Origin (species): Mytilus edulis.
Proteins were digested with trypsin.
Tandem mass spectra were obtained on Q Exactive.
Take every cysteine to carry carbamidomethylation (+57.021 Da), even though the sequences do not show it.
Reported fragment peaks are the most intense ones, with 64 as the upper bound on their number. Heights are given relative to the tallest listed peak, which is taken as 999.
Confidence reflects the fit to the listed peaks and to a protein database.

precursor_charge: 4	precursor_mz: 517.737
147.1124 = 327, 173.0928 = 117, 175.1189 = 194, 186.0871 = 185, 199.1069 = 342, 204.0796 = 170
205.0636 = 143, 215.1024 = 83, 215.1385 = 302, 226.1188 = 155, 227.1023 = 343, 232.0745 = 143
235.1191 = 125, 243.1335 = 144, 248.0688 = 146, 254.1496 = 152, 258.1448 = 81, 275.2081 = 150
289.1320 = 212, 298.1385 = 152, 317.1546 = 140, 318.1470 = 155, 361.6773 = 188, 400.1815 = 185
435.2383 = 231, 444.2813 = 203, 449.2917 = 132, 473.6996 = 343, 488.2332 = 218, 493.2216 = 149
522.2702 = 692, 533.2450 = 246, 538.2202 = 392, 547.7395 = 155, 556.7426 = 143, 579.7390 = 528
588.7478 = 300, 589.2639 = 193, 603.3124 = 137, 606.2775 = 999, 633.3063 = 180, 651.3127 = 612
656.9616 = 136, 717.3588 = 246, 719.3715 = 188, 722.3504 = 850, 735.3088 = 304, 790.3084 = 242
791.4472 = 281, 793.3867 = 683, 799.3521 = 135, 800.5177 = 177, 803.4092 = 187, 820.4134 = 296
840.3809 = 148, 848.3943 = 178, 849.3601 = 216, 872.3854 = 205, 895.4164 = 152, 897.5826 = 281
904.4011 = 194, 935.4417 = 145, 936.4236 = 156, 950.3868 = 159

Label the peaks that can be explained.
m/z 147.1124: y(1) +K
m/z 275.2081: y(2) +K
m/z 435.2383: y(3) +C
m/z 522.2702: y(4) +S
m/z 651.3127: y(5) +E
m/z 722.3504: y(6) +A
m/z 361.6773: y(6)(2+)
m/z 793.3867: y(7) +A
m/z 656.9616: y(17)(3+)
m/z 633.3063: y(5)-H2O
m/z 317.1546: y(5)-H2O(2+)
m/z 298.1385: PEA internal

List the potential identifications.
VPEATRDEM[+15.9949]ETAAESCKK - 99%

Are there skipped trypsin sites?
Number missed: 2, directly after R6 and K17.

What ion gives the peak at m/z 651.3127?
At m/z 651.3127: y(5), corresponding to the last 5 residues (ESCKK), charge 1+.